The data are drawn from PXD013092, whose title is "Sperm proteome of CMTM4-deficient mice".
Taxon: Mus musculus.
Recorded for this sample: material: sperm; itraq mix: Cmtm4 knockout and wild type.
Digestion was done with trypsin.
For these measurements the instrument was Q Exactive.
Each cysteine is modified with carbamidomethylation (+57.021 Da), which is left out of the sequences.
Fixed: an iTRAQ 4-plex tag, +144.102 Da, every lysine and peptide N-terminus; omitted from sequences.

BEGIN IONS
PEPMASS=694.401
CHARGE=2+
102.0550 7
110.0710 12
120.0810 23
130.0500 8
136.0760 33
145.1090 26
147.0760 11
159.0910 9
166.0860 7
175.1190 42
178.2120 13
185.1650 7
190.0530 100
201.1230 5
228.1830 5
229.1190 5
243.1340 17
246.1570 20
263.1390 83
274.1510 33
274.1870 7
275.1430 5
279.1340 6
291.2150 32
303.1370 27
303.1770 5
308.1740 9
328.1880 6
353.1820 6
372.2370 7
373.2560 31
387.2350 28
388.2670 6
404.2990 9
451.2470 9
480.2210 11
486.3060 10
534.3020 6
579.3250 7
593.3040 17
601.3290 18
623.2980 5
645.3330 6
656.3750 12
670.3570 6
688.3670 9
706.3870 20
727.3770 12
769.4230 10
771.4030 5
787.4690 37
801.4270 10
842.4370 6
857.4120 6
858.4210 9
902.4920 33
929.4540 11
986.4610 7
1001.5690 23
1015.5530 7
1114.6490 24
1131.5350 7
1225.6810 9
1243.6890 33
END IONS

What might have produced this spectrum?
* ELVDSVLDVVR [very strong]

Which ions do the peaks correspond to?
mz,ion
102.0550,imm(E)
145.1090,whole tag
175.1190,y1
246.1570,a1
274.1510,b1
274.1870,y2
328.1880,internal LVD
373.2560,y3
387.2350,b2
486.3060,b3
601.3290,b4
670.3570,b5-H2O
688.3670,b5
769.4230,b6-H2O
787.4690,y7
902.4920,y8
1001.5690,y9
1015.5530,b8
1114.6490,y10

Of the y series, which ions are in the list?
y1, y2, y3, y7, y8, y9 and y10.

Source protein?
Tubulin beta-3 chain (Tubb3, Q9ERD7), residues 111 to 121; number of other genes with the same peptide: 5.

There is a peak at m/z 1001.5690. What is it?
The peak at m/z 1001.5690 belongs to y9, i.e. the last 9 residues (VDSVLDVVR), charge 1+.

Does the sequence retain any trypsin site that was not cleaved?
No missed cleavages.